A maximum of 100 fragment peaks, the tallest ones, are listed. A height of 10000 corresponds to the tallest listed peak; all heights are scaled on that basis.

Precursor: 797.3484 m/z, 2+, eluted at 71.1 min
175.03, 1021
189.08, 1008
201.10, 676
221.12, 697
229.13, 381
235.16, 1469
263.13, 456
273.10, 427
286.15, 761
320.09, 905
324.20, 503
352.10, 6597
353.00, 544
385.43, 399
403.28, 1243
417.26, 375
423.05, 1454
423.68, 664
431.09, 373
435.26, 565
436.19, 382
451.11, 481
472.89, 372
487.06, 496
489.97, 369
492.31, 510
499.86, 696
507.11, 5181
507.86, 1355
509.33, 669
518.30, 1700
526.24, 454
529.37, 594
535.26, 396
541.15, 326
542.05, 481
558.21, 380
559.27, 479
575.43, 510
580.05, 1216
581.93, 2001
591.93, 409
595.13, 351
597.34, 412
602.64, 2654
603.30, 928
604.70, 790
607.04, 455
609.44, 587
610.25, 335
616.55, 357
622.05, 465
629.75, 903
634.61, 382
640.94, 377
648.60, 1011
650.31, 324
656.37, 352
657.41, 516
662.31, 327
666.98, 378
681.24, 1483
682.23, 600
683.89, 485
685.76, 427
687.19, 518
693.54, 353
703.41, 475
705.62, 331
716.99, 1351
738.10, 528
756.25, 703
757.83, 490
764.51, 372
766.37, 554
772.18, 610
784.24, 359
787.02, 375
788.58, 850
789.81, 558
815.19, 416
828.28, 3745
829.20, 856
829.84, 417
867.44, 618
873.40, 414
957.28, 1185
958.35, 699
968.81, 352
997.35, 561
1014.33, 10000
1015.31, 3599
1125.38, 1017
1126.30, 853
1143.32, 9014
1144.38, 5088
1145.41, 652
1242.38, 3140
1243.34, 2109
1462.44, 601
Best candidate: MGYVEGEFYDVER
Certainty: very strong, 99%
Formula: C71H100N16O24S; Calculated mass: 1592.6817 Da; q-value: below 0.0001; Source protein: Large ribosomal subunit protein uL10 (rplJ, D6GQ78); Location: 112-124; Species: Filifactor alocis; Order not shown by the fragments: V11-E12
Fragment annotation: y8 1014.33; y9 1143.32; b3 352.10; y9+i 1144.38; y6 828.28; y8+i 1015.31; y10 1242.38; y10+i 1243.34; y4 518.30; y5 681.24; a4 423.05; y3 403.28; b5 580.05; y7 957.28; y1 175.03; y9-H2O 1125.38; b2 189.08; y6+i 829.20; y9-H2O+i 1126.30; prec-H2O²⁺ 788.58; y2-H2O 286.15; y7+i 958.35; y12 1462.44; y5+i 682.23; y8-NH3 997.35; b7 766.37; b3+i 353.00; b4 451.11

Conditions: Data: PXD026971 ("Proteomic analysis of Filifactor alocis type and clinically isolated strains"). The sample comes from Filifactor alocis. Experimental condition: material: cells; medium: fastidious anaerobe agar; time: 3 days; extract: tryptic digest (PreOmics iST). Protein digestion was performed with trypsin. Instrument: Orbitrap Fusion, HCD. Fragments were measured at unit resolution, so match them within 0.5 m/z.